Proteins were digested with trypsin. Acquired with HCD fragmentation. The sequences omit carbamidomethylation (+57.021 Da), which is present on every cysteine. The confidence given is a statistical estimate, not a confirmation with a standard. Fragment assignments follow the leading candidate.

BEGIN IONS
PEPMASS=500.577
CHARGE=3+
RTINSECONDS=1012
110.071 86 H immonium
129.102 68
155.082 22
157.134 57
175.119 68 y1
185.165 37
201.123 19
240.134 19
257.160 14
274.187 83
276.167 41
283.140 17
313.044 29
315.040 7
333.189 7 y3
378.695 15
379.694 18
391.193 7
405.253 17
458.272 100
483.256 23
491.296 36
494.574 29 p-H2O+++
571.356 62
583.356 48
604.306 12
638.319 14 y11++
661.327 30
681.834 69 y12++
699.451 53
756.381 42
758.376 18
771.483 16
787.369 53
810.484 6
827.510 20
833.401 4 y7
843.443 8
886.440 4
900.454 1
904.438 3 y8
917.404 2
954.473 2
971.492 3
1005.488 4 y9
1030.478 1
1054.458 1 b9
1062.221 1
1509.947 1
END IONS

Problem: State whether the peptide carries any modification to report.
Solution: No.

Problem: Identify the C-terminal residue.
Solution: Arginine, R.

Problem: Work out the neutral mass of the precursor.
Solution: That works out to 1498.709 Da: (m/z − 1.00728) × 3.

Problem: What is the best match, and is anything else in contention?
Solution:
* HSNRTAEEELSAR, 99%

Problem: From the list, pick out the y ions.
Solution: y1, y3, y7, y8, y9, y11 and y12.

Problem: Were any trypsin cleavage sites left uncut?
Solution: The sequence shows 1: after R4.

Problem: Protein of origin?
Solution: Bridge-like lipid transfer protein family member 2 (BLTP2, Q14667), residues 1426 to 1438.